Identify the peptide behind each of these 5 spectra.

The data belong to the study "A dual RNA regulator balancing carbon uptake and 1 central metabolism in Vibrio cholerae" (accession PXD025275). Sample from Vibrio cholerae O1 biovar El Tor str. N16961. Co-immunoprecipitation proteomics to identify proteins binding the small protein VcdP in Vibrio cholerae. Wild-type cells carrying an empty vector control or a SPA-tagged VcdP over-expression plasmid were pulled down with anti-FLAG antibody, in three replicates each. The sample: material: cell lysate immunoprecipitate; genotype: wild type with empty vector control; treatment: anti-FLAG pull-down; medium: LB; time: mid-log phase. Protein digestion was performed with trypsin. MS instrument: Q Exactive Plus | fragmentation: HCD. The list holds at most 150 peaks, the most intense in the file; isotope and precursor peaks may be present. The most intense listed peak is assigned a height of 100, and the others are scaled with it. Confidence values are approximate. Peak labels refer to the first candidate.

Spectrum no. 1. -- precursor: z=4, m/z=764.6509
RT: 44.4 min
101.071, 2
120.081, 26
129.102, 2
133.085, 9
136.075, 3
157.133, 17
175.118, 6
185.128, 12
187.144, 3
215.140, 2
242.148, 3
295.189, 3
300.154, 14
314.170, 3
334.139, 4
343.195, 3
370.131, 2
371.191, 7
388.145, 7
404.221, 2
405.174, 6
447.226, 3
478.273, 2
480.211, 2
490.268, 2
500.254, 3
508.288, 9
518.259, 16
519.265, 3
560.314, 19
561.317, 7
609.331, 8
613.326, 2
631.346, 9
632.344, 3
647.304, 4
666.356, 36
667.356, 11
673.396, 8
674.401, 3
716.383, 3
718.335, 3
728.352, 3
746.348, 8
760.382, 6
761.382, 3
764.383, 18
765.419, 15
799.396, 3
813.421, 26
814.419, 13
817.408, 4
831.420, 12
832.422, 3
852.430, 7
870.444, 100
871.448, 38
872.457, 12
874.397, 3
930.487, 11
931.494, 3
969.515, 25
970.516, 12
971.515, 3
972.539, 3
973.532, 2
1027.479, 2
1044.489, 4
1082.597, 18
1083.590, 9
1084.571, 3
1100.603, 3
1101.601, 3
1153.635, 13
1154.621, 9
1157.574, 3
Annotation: {"175.118": "y1", "508.288": "y4", "609.331": "y5", "666.356": "y6", "813.421": "y7", "870.444": "y8", "969.515": "y9", "1082.597": "y10", "1153.635": "y11", "185.128": "b2", "300.154": "b3", "371.191": "b4", "518.259": "b5", "631.346": "b6", "760.382": "b7", "831.420": "b8", "930.487": "b9", "852.430": "y8-H2O", "500.254": "b5-H2O", "613.326": "b6-H2O", "1157.574": "b12-H2O", "157.133": "a2", "343.195": "a4", "490.268": "a5", "187.144": "TL-CO internal", "215.140": "TL internal", "242.148": "LQ internal", "314.170": "IEA internal", "334.139": "DAF internal", "388.145": "QSGD internal", "101.071": "imm Q", "120.081": "imm F", "519.265": "b5 iso1", "632.344": "b6 iso1", "667.356": "y6 iso1", "761.382": "b7 iso1", "814.419": "y7 iso1", "832.422": "b8 iso1", "871.448": "y8 iso1", "872.457": "y8 iso2", "931.494": "b9 iso1", "970.516": "y9 iso1", "971.515": "y9 iso2"}
Possible sequences: {"ALDAFIEAVSGTLQSGDQVALVGFGTFSVR": "99%"}
Theoretical neutral mass: 3054.5662 Da; Cleavages seen: 17 of 29

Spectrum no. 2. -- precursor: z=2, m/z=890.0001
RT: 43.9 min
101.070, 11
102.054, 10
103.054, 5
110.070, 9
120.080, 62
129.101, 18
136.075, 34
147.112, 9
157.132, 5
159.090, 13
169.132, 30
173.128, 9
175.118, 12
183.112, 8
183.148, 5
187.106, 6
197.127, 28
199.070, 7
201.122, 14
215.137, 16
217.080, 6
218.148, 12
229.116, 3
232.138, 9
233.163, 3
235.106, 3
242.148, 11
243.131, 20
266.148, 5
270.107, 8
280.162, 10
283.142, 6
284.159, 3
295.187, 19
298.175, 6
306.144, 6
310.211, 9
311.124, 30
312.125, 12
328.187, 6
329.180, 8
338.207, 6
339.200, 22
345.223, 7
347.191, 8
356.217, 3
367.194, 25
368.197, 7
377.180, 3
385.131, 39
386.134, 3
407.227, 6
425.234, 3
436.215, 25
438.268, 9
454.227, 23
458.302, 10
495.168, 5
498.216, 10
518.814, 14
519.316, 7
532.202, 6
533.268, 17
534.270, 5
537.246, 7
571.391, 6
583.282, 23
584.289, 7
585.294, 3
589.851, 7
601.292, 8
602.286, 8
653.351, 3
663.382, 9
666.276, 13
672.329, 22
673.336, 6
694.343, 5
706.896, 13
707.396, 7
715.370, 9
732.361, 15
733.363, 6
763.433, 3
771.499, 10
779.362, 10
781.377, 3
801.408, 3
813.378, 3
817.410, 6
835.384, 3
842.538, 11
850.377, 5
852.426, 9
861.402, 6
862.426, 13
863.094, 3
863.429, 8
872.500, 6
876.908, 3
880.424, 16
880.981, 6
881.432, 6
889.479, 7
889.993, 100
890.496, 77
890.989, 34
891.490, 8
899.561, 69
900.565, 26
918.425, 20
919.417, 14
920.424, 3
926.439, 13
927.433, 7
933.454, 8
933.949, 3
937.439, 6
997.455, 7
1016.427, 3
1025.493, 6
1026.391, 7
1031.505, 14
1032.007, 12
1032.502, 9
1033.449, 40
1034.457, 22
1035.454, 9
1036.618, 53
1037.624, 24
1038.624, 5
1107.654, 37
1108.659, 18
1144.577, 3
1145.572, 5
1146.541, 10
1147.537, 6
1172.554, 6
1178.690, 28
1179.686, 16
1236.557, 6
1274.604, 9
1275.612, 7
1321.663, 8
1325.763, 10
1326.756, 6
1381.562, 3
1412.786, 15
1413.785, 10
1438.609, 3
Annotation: {"175.118": "y1", "232.138": "y2", "345.223": "y3", "458.302": "y4", "571.391": "y5", "771.499": "y7", "842.538": "y8", "899.561": "y9", "1036.618": "y10", "518.814": "y10²⁺", "1107.654": "y11", "1178.690": "y12", "589.851": "y12²⁺", "1325.763": "y13", "663.382": "y13²⁺", "1412.786": "y14", "706.896": "y14²⁺", "763.433": "y15²⁺", "367.194": "b4", "454.227": "b5", "601.292": "b6", "672.329": "b7", "880.424": "b9", "937.439": "b10", "1321.663": "b14", "436.215": "b5-H2O", "583.282": "b6-H2O", "339.200": "a4", "852.426": "a9", "880.981": "parent-H2O²⁺", "889.993": "parent²⁺", "173.128": "IS-CO internal", "183.112": "IS-H2O internal", "201.122": "IS internal", "235.106": "SF internal", "306.144": "SFA internal", "329.180": "GATV internal", "377.180": "SFAA internal", "101.070": "imm Q", "110.070": "imm H", "120.080": "imm F", "368.197": "b4 iso1", "519.316": "y10²⁺ iso1", "584.289": "b6-H2O iso1", "585.294": "b6-H2O iso2", "673.336": "b7 iso1", "707.396": "y14²⁺ iso1", "881.432": "b9 iso1", "890.496": "parent²⁺ iso1", "900.565": "y9 iso1", "1037.624": "y10 iso1", "1038.624": "y10 iso2", "1108.659": "y11 iso1", "1179.686": "y12 iso1", "1326.756": "y13 iso1", "1413.785": "y14 iso1"}
Possible sequences: {"[-17.0265]-QAAISFAAHGATVILLGR": "99%"}
Theoretical neutral mass: 1777.9839 Da; Cleavages seen: 14 of 17

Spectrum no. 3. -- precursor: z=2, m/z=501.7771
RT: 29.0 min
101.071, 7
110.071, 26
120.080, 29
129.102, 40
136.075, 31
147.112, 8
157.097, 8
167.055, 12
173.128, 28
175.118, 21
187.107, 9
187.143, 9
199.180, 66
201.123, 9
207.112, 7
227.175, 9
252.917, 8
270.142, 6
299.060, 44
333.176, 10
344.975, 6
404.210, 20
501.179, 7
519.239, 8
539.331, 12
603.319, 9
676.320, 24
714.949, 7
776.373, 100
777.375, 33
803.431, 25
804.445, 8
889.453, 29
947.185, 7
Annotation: {"147.112": "y1", "333.176": "y3", "404.210": "y4", "519.239": "y5", "776.373": "y8", "889.453": "y9", "227.175": "b2", "129.102": "y1-H2O", "199.180": "a2", "777.375": "y8 iso1"}
Possible sequences: {"ILGSIDAGEK": "99%"}
Theoretical neutral mass: 1001.5393 Da; Cleavages seen: 6 of 9

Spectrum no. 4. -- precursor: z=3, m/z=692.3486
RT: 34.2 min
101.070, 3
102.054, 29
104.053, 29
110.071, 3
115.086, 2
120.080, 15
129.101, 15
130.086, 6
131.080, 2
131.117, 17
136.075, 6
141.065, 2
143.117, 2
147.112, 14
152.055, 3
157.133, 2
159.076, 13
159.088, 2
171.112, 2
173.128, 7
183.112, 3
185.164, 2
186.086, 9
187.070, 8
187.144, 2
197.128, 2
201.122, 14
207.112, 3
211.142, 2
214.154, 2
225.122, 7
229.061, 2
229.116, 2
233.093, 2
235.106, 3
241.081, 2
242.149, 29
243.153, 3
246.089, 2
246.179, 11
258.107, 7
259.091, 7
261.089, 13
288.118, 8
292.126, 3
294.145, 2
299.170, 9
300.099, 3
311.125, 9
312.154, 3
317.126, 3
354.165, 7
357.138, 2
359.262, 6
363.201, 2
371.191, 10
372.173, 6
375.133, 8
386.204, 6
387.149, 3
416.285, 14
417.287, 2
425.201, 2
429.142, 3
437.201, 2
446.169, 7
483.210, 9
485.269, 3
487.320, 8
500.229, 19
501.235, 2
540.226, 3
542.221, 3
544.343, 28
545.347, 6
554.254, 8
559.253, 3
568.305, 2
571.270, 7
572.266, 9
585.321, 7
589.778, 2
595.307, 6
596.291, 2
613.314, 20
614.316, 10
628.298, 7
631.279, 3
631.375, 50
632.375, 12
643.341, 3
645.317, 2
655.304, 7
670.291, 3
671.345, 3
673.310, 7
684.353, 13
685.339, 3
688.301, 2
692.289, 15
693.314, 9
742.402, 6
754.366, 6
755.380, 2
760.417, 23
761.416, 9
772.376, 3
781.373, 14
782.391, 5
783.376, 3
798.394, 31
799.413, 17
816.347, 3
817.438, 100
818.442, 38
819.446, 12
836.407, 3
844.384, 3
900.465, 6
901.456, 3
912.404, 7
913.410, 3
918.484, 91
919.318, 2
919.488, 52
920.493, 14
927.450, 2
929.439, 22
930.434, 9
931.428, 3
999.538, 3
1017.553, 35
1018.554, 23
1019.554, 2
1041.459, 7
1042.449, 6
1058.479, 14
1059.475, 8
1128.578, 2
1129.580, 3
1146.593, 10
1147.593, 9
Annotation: {"147.112": "y1", "246.179": "y2", "359.262": "y3", "416.285": "y4", "487.320": "y5", "544.343": "y6", "631.375": "y7", "760.417": "y8", "817.438": "y9", "918.484": "y10", "1017.553": "y11", "1146.593": "y12", "242.149": "b2", "371.191": "b3", "500.229": "b4", "613.314": "b5", "684.353": "b6", "798.394": "b7", "929.439": "b8", "1058.479": "b9", "129.101": "y1-H2O", "130.086": "y1-NH3", "742.402": "y8-H2O", "900.465": "y10-H2O", "901.456": "y10-NH3", "999.538": "y11-H2O", "1128.578": "y12-H2O", "225.122": "b2-NH3", "354.165": "b3-NH3", "483.210": "b4-NH3", "595.307": "b5-H2O", "596.291": "b5-NH3", "781.373": "b7-NH3", "912.404": "b8-NH3", "1041.459": "b9-NH3", "214.154": "a2", "585.321": "a5", "131.080": "TG-CO internal", "141.065": "TG-H2O internal", "143.117": "GL-CO internal", "159.076": "TG internal", "171.112": "GL internal", "173.128": "VT-CO internal", "183.112": "VT-H2O internal", "186.086": "AN internal", "187.070": "GE internal", "201.122": "VT internal", "229.116": "EV internal", "233.093": "ME-CO internal", "241.081": "EE-H2O internal", "246.089": "NM internal", "258.107": "QE internal", "259.091": "EE internal", "261.089": "ME internal", "288.118": "TGE internal", "299.170": "IAN internal", "317.126": "ANM internal", "372.173": "EEI internal", "375.133": "NME internal", "387.149": "QEE internal", "446.169": "ANME internal", "101.070": "imm Q", "102.054": "imm E", "104.053": "imm M", "243.153": "b2 iso1", "417.287": "y4 iso1", "501.235": "b4 iso1", "545.347": "y6 iso1", "614.316": "b5 iso1", "632.375": "y7 iso1", "761.416": "y8 iso1", "818.442": "y9 iso1", "819.446": "y9 iso2", "913.410": "b8-NH3 iso1", "919.488": "y10 iso1", "920.493": "y10 iso2", "1018.554": "y11 iso1", "1019.554": "y11 iso2", "1059.475": "b9 iso1", "1129.580": "y12-H2O iso1", "1147.593": "y12 iso1"}
Possible sequences: {"LQEEIANMEVTGESGAGLVK": "99%"}
Theoretical neutral mass: 2074.0252 Da; Cleavages seen: 18 of 19

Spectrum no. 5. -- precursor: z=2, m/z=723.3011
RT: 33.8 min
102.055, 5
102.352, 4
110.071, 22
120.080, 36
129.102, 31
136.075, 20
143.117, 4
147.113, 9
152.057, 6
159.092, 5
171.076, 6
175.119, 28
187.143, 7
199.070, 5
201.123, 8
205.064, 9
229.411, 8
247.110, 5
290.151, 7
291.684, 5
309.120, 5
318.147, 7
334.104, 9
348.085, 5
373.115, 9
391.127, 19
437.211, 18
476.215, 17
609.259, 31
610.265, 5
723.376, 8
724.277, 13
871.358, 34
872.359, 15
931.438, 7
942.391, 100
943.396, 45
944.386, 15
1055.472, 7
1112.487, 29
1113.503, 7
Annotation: {"175.119": "y1", "437.211": "y3", "609.259": "y5", "871.358": "y7", "942.391": "y8", "1055.472": "y9", "1112.487": "y10", "334.104": "b3", "391.127": "b4", "373.115": "b4-H2O", "205.064": "M[+15.9949]G internal", "318.147": "M[+15.9949]GI internal", "120.080": "imm F", "610.265": "y5 iso1", "872.359": "y7 iso1", "943.396": "y8 iso1"}
Possible sequences: {"ADM[+15.9949]GIAFDGDFDR": "99%"}
Theoretical neutral mass: 1444.5929 Da; Cleavages seen: 7 of 12